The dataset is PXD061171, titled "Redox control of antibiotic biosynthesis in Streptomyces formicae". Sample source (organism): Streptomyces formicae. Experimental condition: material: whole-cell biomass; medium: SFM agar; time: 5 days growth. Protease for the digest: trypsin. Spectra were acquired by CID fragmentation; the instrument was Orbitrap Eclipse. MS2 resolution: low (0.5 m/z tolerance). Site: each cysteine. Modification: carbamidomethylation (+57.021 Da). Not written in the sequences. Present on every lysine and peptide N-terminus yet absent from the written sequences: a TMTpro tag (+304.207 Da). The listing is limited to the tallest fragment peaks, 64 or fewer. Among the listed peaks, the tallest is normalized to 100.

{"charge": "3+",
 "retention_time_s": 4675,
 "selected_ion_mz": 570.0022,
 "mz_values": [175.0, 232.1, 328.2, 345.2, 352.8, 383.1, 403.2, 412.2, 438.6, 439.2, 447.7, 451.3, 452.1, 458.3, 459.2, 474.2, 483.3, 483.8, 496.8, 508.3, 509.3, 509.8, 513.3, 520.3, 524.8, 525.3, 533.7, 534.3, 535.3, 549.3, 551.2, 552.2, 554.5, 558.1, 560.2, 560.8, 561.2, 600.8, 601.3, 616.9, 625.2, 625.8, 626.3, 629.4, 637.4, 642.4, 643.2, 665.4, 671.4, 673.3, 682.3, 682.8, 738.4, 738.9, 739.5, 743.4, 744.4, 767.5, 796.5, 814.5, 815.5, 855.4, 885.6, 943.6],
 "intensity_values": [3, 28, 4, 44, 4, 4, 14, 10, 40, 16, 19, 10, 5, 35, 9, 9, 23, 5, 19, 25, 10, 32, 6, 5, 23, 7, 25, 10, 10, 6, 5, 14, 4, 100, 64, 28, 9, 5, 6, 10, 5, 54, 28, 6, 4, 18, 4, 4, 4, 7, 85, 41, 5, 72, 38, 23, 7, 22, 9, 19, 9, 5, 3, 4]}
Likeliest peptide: TSTAGTAATALLLGR
Estimated probability: 99%
Formula: C67[13C]7H131N19[15N]2O24; Monoisotopic mass: 1706.9851 Da; Precursor mass error: -0.2 ppm; Species: Streptomyces formicae; Precursor neutral mass: 1706.985 Da; Order not fixed by the main ion series: T1-T3, G5-T6, A10-L11
Annotated peaks:
175.0 → y1
232.1 → y2
328.2 → y3-NH3
345.2 → y3
438.6 → b7-H2O²⁺
447.7 → b7²⁺
458.3 → y4
459.2 → y4 iso1
474.2 → b8-H2O²⁺
483.3 → b8²⁺
513.3 → y11-H2O²⁺
524.8 → b9-H2O²⁺
533.7 → b9²⁺
558.1 → y12²⁺
560.2 → b10-H2O²⁺
616.9 → b11-H2O²⁺
625.8 → b11²⁺
637.4 → a4
642.4 → y6
665.4 → b4
673.3 → b12-H2O²⁺
682.3 → b12²⁺
738.9 → b13²⁺
743.4 → y7
744.4 → y7 iso1
767.5 → b14²⁺
796.5 → y8-H2O
814.5 → y8
815.5 → y8 iso1
885.6 → y9